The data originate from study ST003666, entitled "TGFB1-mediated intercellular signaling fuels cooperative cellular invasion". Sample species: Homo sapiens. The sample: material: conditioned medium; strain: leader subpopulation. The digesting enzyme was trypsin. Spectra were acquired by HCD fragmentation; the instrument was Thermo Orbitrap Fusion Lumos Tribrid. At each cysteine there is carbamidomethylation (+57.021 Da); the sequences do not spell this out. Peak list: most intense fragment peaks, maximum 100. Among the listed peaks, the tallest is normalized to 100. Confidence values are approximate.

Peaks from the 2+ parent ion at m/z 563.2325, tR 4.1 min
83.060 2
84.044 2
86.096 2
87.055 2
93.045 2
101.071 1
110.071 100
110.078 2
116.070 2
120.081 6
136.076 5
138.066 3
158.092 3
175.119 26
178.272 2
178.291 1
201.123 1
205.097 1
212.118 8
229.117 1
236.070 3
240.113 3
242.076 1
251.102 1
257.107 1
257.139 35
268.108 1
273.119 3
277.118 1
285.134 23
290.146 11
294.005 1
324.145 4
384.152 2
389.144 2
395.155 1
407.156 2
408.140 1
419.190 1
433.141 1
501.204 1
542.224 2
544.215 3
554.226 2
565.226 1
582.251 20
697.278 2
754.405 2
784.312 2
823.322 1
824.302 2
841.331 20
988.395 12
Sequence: HFGSDYEDR (0.99)
Modifications: none
Share of listed intensity explained: 84%
Organism: Homo sapiens
Observed mass: 1124.450 Da
Specificity: one end was not made by the enzyme
Assignments:
  175.119 y1 +R
  290.146 y2 +D
  419.190 y3 +E
  582.251 y4 +Y
  697.278 y5 +D
  784.312 y6 +S
  841.331 y7 +G
  988.395 y8 +F
  285.134 b2 +HF
  544.215 b5 +GSD
  158.092 y1-NH3
  273.119 y2-NH3
  565.226 y4-NH3
  823.322 y7-H2O
  824.302 y7-NH3
  324.145 b3-H2O
  257.139 a2
  554.226 p-H2O 2+
  205.097 int(FG)
  407.156 int(FGSD)
  408.140 int(DYE)
  84.044 immonium E-H2O
  110.071 immonium H
  120.081 immonium F
  136.076 immonium Y